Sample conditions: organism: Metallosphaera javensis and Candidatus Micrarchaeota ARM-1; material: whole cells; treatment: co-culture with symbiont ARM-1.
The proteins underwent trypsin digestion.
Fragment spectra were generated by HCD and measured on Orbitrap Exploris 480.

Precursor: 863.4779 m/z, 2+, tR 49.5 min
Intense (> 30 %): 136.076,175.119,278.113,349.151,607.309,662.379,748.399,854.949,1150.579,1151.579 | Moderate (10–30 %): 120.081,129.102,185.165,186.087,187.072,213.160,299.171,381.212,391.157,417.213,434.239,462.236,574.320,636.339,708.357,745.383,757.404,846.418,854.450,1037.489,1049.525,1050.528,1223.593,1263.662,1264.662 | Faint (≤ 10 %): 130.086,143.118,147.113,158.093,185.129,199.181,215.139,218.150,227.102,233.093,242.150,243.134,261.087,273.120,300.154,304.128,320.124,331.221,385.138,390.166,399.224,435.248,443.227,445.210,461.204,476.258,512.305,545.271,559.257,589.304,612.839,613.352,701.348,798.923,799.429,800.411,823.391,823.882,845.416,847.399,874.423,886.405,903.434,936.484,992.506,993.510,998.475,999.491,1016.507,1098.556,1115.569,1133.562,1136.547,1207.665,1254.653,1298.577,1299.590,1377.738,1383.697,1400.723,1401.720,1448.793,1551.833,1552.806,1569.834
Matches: {"LVIEGVVLNAEEERR": "99%"}
Elemental formula: C74H128N22O25
Calculated monoisotopic mass: 1724.9421 Da
Mass error: -0.5 ppm
Intensity explained: 26%
Cleavages seen: 10 of 14
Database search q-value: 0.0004
Neutral mass: 1724.941 Da
Peak assignments: 158.093 is y_1-NH3, 175.119 is y_1, 185.165 is a_2, 213.160 is b_2, 299.171 is internal LNA, 300.154 is internal IEG, 331.221 is y_2, 399.224 is internal VIEG, 512.305 is b_5, 589.304 is y_4, 636.339 is y_11++, 748.399 is y_13-H2O++, 757.404 is y_13++, 854.949 is p-NH3++, 886.405 is y_7-NH3, 903.434 is y_7, 999.491 is y_8-NH3, 1016.507 is y_8, 1098.556 is y_9-NH3, 1115.569 is y_9, 1254.653 is y_11-NH3, 1377.738 is b_13-H2O, 1383.697 is y_12-NH3, 1400.723 is y_12, 1401.720 is y_12 M+1, 1551.833 is b_14
Probable second peptide in the scan: YNALITGGNITPEYAK/2 at m/z 862.95, with 147.113 is y_1, 218.150 is y_2, 278.113 is b_2, 349.151 is b_3, 381.212 is y_3, 462.236 is b_4, 607.309 is y_5, 708.357 is y_6, 992.506 is y_9, 1049.525 is y_10, 1150.579 is y_11, 1263.662 is y_12